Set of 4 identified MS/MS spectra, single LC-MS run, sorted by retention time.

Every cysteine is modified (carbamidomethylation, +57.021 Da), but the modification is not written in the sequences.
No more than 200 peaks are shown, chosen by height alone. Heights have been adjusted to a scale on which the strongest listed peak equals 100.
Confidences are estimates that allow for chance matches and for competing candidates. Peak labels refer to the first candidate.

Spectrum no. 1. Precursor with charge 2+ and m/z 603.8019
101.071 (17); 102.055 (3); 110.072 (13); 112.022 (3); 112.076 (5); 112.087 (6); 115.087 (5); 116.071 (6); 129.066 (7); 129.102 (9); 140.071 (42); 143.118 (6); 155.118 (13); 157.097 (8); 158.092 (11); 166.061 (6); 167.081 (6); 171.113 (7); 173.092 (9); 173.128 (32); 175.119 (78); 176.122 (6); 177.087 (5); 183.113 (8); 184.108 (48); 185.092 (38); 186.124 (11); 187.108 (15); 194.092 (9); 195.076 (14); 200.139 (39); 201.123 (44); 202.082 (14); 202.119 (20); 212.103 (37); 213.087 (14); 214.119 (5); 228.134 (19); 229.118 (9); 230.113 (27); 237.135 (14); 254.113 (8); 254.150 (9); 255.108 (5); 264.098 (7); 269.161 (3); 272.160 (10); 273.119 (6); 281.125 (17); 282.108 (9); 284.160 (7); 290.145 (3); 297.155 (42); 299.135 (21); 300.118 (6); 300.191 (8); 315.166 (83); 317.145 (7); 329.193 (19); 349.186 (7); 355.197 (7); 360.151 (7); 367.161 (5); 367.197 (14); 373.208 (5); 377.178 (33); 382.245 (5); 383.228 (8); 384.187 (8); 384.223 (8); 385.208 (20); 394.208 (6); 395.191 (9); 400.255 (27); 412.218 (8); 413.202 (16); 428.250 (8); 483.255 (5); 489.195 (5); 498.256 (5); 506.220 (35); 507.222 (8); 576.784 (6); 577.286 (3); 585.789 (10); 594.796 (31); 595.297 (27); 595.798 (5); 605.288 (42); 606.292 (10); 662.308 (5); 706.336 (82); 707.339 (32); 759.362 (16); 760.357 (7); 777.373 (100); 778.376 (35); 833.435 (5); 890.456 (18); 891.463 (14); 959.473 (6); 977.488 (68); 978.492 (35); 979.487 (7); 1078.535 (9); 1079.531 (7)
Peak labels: {"175.119": "y1", "290.145": "y2", "377.178": "y3", "506.220": "y4", "706.336": "y6", "777.373": "y7", "890.456": "y8", "977.488": "y9", "1078.535": "y10", "230.113": "b2", "317.145": "b3", "158.092": "y1-17", "273.119": "y2-17", "360.151": "y3-17", "489.195": "y4-17", "759.362": "y7-18", "959.473": "y9-18", "212.103": "b2-18", "213.087": "b2-17", "299.135": "b3-18", "300.118": "b3-17", "412.218": "b4-18", "413.202": "b4-17", "483.255": "b5-18", "101.071": "a1", "202.119": "a2", "594.796": "p-18^2", "173.092": "AT internal", "173.128": "SL-28 internal", "183.113": "SL-18 internal", "201.123": "SL internal", "229.118": "VE internal", "254.150": "SLA-18 internal", "272.160": "SLA internal", "373.208": "TSLA internal", "102.055": "imm(E)", "112.087": "imm(R-17)", "176.122": "y1 M+1", "507.222": "y4 M+1", "595.297": "p-18^2 M+1", "595.798": "p-18^2 M+2", "707.339": "y6 M+1", "778.376": "y7 M+1", "891.463": "y8 M+1", "978.492": "y9 M+1", "979.487": "y9 M+2", "1079.531": "y10 M+1"}
Assignment: QTSLATVESDR
Estimated probability: 99%
Chemical formula: C48H83N15O21
Monoisotopic mass: 1205.5888 Da
Explained intensity: 55%
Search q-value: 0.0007
Cleavage: one end was not made by the enzyme
Order not fixed by the main ion series: T6-V7

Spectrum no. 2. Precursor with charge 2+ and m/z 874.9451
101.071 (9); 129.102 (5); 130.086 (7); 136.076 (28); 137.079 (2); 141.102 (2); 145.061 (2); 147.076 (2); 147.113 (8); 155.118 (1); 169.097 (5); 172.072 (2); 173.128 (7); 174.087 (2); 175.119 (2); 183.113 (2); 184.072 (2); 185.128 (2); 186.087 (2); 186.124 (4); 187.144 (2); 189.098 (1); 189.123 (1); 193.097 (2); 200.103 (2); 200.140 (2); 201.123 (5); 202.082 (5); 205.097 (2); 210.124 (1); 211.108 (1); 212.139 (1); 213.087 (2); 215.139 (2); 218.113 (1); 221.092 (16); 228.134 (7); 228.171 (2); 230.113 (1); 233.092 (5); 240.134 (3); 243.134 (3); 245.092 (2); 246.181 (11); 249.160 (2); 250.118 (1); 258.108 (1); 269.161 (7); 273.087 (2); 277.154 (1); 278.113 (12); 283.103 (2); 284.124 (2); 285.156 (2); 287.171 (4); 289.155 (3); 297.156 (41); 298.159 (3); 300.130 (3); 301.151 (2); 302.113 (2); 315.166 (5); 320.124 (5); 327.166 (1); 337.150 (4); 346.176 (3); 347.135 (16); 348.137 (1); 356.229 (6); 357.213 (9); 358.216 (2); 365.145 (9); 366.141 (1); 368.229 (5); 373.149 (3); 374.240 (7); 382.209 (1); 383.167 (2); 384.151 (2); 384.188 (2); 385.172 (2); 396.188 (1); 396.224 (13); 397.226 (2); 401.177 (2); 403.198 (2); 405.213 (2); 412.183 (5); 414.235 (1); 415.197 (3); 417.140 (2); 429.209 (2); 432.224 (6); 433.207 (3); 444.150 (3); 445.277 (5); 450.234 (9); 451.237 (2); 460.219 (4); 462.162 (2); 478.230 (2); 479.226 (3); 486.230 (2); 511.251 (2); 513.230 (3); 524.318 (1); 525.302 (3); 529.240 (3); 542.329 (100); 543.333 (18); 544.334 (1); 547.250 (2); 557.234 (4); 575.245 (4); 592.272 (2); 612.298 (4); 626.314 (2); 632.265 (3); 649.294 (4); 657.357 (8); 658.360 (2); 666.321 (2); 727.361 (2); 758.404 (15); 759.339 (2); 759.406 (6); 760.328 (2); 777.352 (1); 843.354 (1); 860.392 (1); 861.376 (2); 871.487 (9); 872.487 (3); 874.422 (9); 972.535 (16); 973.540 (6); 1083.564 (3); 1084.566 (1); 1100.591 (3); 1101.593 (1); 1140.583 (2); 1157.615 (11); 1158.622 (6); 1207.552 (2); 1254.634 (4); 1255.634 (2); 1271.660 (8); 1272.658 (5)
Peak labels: {"147.113": "y1", "246.181": "y2", "374.240": "y3", "445.277": "y4", "542.329": "y5", "657.357": "y6", "758.404": "y7", "871.487": "y8", "972.535": "y9", "1100.591": "y10", "1157.615": "y11", "1271.660": "y12", "221.092": "b2", "278.113": "b3", "365.145": "b4", "478.230": "b5", "592.272": "b6", "649.294": "b7", "777.352": "b8", "1207.552": "b12", "129.102": "y1-18", "130.086": "y1-17", "228.171": "y2-18", "356.229": "y3-18", "357.213": "y3-17", "525.302": "y5-17", "1083.564": "y10-17", "1140.583": "y11-17", "1254.634": "y12-17", "347.135": "b4-18", "460.219": "b5-18", "575.245": "b6-17", "632.265": "b7-17", "759.339": "b8-18", "760.328": "b8-17", "860.392": "b9-18", "861.376": "b9-17", "193.097": "a2", "250.118": "a3", "337.150": "a4", "450.234": "a5", "141.102": "PA-28 internal", "145.061": "GS internal", "169.097": "PA internal", "172.072": "NG internal", "173.128": "SL-28 internal", "183.113": "SL-18 internal", "184.072": "GGS-18 internal", "186.087": "GQ internal", "187.144": "TI-28 internal", "200.103": "AQ internal", "200.140": "LN-28 internal", "201.123": "SL internal", "202.082": "GGS internal", "213.087": "DP internal", "215.139": "TI internal", "228.134": "LN internal", "230.113": "QT internal", "284.124": "DPA internal", "285.156": "LNG internal", "297.156": "PAQ internal", "300.130": "NGQ internal", "315.166": "SLN internal", "385.172": "TDPA internal", "396.224": "PAQV internal", "401.177": "NGQT internal", "412.183": "DPAQ internal", "101.071": "imm(Q)", "136.076": "imm(Y)", "137.079": "imm(Y) M+1", "298.159": "PAQ internal M+1", "348.137": "b4-18 M+1", "358.216": "y3-17 M+1", "397.226": "PAQV internal M+1", "451.237": "a5 M+1", "543.333": "y5 M+1", "544.334": "y5 M+2", "658.360": "y6 M+1", "759.406": "y7 M+1", "872.487": "y8 M+1", "973.540": "y9 M+1", "1084.566": "y10-17 M+1", "1101.593": "y10 M+1", "1158.622": "y11 M+1", "1255.634": "y12-17 M+1", "1272.658": "y12 M+1"}
Assignment: YGGSLNGQTITDPAQVK
Estimated probability: 99%
Chemical formula: C75H121N21O27
Monoisotopic mass: 1747.8741 Da
Explained intensity: 79%
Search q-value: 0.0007
Cleavage: one end was not made by the enzyme
Order not fixed by the main ion series: Y1-G2

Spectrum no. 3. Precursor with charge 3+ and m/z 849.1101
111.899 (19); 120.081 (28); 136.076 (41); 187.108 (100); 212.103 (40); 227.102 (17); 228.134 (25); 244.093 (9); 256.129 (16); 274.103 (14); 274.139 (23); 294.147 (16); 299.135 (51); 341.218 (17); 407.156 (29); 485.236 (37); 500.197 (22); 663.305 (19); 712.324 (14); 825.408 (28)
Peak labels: {"187.108": "y2", "274.139": "y3", "485.236": "y5", "212.103": "b2", "712.324": "b7", "825.408": "b8", "256.129": "y3-18", "227.102": "PE internal", "228.134": "VQ internal", "244.093": "DGA internal", "274.103": "TDG internal", "299.135": "PNS internal", "341.218": "IVQ internal", "500.197": "PETDG internal"}
Assignment: NPNASIDLPETDGALIVQVLPNSPA
Estimated probability: 90%
Chemical formula: C111H181N29O39
Monoisotopic mass: 2544.3071 Da
Explained intensity: 73%
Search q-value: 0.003
Cleavage: one end was not made by the enzyme
Order not fixed by the main ion series: N1-P2, N3-D7, P9-L20, P21-N22, P24-A25

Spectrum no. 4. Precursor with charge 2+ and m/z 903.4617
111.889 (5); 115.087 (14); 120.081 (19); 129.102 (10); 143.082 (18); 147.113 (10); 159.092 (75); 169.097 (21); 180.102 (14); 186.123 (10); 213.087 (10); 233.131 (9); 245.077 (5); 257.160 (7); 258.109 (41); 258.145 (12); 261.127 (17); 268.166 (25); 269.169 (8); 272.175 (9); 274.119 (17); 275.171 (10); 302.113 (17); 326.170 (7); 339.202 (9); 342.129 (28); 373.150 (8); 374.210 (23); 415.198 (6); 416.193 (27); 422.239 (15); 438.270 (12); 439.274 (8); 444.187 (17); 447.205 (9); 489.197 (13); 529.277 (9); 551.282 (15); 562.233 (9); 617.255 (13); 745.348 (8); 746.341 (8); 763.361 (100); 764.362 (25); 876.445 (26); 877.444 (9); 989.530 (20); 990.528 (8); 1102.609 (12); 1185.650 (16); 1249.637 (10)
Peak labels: {"147.113": "y1", "275.171": "y2", "422.239": "y3", "551.282": "y4", "763.361": "y6", "876.445": "y7", "989.530": "y8", "1102.609": "y9", "1249.637": "y10", "143.082": "b2", "258.109": "b3", "444.187": "b4", "129.102": "y1-18", "257.160": "y2-18", "258.145": "y2-17", "745.348": "y6-18", "746.341": "y6-17", "1185.650": "y10-64", "115.087": "a2", "416.193": "a4", "213.087": "PD internal", "233.131": "IM[+15.9949]-28 internal", "245.077": "DE internal", "261.127": "IM[+15.9949] internal", "274.119": "DW-28 internal", "302.113": "DW internal", "326.170": "LPD internal", "342.129": "PDE internal", "373.150": "ADW internal", "374.210": "IM[+15.9949]I internal", "415.198": "DWI internal", "447.205": "WIM[+15.9949] internal", "489.197": "PDEF internal", "562.233": "DWIM[+15.9949] internal", "617.255": "PDEFQ internal", "120.081": "imm(F)", "159.092": "imm(W)", "764.362": "y6 M+1", "877.444": "y7 M+1", "990.528": "y8 M+1"}
Assignment: AADWIM[+15.9949]ILLPDEFQK
Estimated probability: 99%
Chemical formula: C84H128N18O24S
Monoisotopic mass: 1804.9070 Da
Explained intensity: 85%
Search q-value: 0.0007
Cleavage: one end was not made by the enzyme
Order not fixed by the main ion series: P10-D11

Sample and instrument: Organism: Synechococcus elongatus PCC 7942 = FACHB-805. Isolated thylakoid membranes digested in-solution with trypsin (Rapigest, ammonium bicarbonate), C18 StageTip desalting; nanoLC-MS/MS on a Q Exactive in data-dependent top-10 mode; label-free quantification in Progenesis QI. Sample conditions: strain: PCC 7942; material: isolated thylakoid membranes; genotype: wild type; medium: BG11; treatment: growth light (40 µmol photons m-2 s-1); time: 14 days. Digestion: trypsin. Analysis was carried out on Q Exactive.